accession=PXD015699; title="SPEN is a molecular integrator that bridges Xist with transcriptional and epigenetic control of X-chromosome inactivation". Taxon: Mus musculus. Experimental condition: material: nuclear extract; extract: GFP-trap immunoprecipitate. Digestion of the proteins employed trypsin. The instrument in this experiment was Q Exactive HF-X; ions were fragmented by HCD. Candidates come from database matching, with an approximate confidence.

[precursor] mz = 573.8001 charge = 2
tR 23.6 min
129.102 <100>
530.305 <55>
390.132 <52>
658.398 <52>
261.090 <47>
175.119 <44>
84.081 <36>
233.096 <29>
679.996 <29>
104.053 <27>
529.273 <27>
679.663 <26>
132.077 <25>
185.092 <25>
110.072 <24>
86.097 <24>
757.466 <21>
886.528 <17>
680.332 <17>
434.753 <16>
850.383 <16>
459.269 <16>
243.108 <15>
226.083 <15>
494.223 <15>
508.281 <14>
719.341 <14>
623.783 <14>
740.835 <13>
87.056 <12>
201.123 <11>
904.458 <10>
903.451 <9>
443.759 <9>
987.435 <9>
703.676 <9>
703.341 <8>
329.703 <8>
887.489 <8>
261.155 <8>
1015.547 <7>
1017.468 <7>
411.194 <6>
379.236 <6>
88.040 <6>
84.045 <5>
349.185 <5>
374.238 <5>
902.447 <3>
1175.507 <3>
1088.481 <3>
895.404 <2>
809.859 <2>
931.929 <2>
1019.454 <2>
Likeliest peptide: MEEVKAANVR [0.99]
PTMs: none
Formula: C47H83N15O16S
Monoisotopic mass: 1145.5863 Da
Intensity explained: 46%
Bond coverage: 7 of 9
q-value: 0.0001
From protein: Poly [ADP-ribose] polymerase (Parp1, Q921K2)
Position in protein: 444-453
Taxon: Mus musculus
Neutral mass: 1145.586 Da
Residues whose order the peaks leave open: A7-V9
Annotation: 84.045 -> immonium E-H2O | 84.081 -> immonium K-NH3 | 87.056 -> immonium N | 104.053 -> immonium M | 175.119 -> y1 | 233.096 -> a2 | 261.090 -> b2 | 329.703 -> y6^2 | 379.236 -> y7^2 | 390.132 -> b3 | 434.753 -> y8-H2O^2 | 443.759 -> y8^2 | 459.269 -> y4 | 508.281 -> y9^2 | 530.305 -> y5 | 658.398 -> y6 | 757.466 -> y7 | 1015.547 -> y9